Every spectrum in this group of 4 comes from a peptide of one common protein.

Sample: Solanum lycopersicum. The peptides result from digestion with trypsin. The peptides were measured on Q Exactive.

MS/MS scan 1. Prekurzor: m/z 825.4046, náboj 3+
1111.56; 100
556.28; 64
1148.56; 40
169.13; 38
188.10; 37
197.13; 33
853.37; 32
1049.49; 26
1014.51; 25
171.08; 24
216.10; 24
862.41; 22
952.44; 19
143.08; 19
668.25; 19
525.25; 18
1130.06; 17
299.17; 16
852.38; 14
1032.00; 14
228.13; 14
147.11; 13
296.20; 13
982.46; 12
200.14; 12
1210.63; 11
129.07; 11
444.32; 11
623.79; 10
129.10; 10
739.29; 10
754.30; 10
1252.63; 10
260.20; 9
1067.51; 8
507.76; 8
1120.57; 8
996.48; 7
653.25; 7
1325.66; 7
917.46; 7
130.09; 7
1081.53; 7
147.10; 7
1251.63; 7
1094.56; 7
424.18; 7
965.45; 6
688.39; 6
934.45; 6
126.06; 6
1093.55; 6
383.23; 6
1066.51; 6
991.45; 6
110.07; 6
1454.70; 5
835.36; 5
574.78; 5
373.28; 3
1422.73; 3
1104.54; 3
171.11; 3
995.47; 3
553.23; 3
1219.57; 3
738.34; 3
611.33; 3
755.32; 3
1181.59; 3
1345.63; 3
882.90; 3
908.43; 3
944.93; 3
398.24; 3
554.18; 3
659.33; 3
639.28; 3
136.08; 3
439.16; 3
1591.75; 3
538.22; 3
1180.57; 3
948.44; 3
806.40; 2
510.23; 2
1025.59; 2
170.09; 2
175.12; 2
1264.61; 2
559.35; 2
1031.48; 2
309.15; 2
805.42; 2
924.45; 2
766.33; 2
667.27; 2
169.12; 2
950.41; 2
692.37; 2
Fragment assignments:
147.11: y1 +K
260.20: y2 +L
373.28: y3 +L
444.32: y4 +A
559.35: y5 +D
688.39: y6 +E
917.46: y8 +ND
1014.51: y9 +P
507.76: y9++
1111.56: y10 +P
556.28: y10++
1210.63: y11 +V
1325.66: y12 +D
1454.70: y13 +E
1591.75: y14 +H
982.46: y18++
1032.00: y19++ +V
1081.53: y20++ +V
1130.06: y21++ +P
216.10: b2 +NT
129.10: y1-H2O
130.09: y1-NH3
1093.55: y10-H2O
623.79: b12-H2O++
1345.63: b13-H2O
188.10: a2
169.13: internal-PV-CO
197.13: internal-PV
296.20: internal-PVV
309.15: internal-PPN
383.23: internal-PVVS
424.18: internal-PPND
439.16: internal-DGHE
553.23: internal-PPNDE
668.25: internal-PPNDED
110.07: immonium H
1094.56: y10-H2O isotope
Interpretation: NTPVVSIDGHEDVPPNDEDALLK
Certainty: almost certain, 99%

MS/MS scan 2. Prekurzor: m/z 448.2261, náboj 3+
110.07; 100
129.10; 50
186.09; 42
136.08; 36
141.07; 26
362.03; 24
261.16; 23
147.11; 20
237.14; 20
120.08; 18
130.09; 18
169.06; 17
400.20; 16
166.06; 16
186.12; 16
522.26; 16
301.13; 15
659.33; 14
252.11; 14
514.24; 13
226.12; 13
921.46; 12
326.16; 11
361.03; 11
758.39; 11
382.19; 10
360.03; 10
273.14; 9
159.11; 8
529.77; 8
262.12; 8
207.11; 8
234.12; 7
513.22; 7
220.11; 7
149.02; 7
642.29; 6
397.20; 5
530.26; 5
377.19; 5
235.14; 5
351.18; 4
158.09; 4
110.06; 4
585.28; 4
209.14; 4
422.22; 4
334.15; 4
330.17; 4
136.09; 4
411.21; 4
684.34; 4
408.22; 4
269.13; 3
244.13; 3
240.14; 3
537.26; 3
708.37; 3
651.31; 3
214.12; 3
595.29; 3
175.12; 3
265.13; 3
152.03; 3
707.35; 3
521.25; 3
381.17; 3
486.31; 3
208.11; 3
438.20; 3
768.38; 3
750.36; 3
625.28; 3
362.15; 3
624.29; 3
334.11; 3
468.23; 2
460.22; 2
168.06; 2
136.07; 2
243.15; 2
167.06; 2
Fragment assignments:
147.11: y1 +K
261.16: y2 +N
408.22: y3 +F
522.26: y4 +N
659.33: y5 +H
330.17: y5++
758.39: y6 +V
921.46: y7 +Y
529.77: y8++ +H
186.09: b2 +AN
422.22: b4 +VH
585.28: b5 +Y
684.34: b6 +V
411.21: b7++ +H
468.23: b8++ +N
129.10: y1-H2O
130.09: y1-NH3
243.15: y2-H2O
244.13: y2-NH3
642.29: y5-NH3
521.25: y8-NH3++
169.06: b2-NH3
158.09: a2
186.12: internal-NV-CO
209.14: internal-VH-CO
214.12: internal-NV
234.12: internal-NF-CO
237.14: internal-VH
252.11: internal-HN
262.12: internal-NF
273.14: internal-HY-CO
301.13: internal-HY
351.18: internal-NVH
400.20: internal-VHY
513.22: internal-HNFN
514.24: internal-NVHY
537.26: internal-HYVH
110.07: immonium H
120.08: immonium F
136.08: immonium Y
Interpretation: ANVHYVHNFNK
Certainty: almost certain, 99%

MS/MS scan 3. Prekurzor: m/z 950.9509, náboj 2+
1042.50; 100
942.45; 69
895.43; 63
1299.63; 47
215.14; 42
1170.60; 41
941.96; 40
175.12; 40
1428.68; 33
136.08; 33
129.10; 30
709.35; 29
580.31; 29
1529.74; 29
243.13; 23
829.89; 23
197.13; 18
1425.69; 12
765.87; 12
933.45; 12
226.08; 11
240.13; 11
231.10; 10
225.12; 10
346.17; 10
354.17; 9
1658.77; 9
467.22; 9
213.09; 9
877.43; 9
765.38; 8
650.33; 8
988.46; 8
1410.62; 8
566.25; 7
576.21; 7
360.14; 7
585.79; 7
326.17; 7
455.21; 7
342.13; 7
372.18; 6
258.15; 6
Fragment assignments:
175.12: y1 +R
467.22: y3 +YE
580.31: y4 +L
709.35: y5 +E
895.43: y6 +W
1042.50: y7 +F
1170.60: y8 +K
585.79: y8++
1299.63: y9 +E
650.33: y9++
1428.68: y10 +E
1529.74: y11 +T
765.38: y11++
1658.77: y12 +E
829.89: y12++
243.13: b2 +EL
372.18: b3 +E
877.43: y6-H2O
225.12: b2-H2O
354.17: b3-H2O
455.21: b4-H2O
988.46: b8-H2O
215.14: a2
941.96: p-H2O++
942.45: p-NH3++
213.09: internal-ET-H2O
231.10: internal-ET
240.13: internal-EK-H2O
258.15: internal-EK
342.13: internal-ETE-H2O
360.14: internal-ETE
136.08: immonium Y
Interpretation: ELETEEKFWELYER
Certainty: almost certain, 99%

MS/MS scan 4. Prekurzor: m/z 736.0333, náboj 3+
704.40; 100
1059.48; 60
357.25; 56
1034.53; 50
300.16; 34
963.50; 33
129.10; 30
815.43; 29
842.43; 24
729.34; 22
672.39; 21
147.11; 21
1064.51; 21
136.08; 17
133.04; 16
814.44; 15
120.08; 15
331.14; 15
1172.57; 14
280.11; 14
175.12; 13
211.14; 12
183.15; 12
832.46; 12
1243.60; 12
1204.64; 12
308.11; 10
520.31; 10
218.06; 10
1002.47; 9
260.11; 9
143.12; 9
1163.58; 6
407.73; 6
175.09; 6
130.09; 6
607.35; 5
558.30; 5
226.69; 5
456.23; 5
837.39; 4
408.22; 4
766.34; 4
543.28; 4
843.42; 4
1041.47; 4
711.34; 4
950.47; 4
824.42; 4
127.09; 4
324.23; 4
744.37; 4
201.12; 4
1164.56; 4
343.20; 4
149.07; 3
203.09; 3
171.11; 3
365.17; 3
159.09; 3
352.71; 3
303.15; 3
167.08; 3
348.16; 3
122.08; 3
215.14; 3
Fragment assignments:
147.11: y1 +K
357.25: y3 +PI
520.31: y4 +Y
607.35: y5 +S
704.40: y6 +P
352.71: y6++
832.46: y7 +Q
963.50: y8 +M
1034.53: y9 +A
1204.64: y11 +GI
343.20: b3 +KVD
543.28: b5 +AE
729.34: b7 +EG
365.17: b7++
842.43: b8 +L
1002.47: b9 +C[+57.0215]
1059.48: b10 +G
1172.57: b11 +I
1243.60: b12 +A
129.10: y1-H2O
130.09: y1-NH3
814.44: y7-H2O
815.43: y7-NH3
407.73: y7-H2O++
408.22: y7-NH3++
211.14: b2-NH3
711.34: b7-H2O
824.42: b8-H2O
1041.47: b10-H2O
143.12: internal-GL-CO
171.11: internal-GL
175.09: internal-AM-CO
203.09: internal-AM
218.06: internal-C[+57.0215]G
260.11: internal-MQ
300.16: internal-EGL
331.14: internal-GLC[+57.0215]
348.16: internal-PSY
558.30: internal-PSYPI
133.04: immonium C(cam)
136.08: immonium Y
Interpretation: KVDAEEGLC[+57.0215]GIAMQPSYPIK
Certainty: almost certain, 99%

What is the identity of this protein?
KDEL-tailed cysteine endopeptidase CysEP (CysEP, A0A3Q7FR67).

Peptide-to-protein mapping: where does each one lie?
ELETEEKFWELYER (27-40), ANVHYVHNFNK (63-73), NTPVVSIDGHEDVPPNDEDALLK (228-250), KVDAEEGLCGIAMQPSYPIK (324-343).

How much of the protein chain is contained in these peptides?
Covered residues: 68/360 (19%).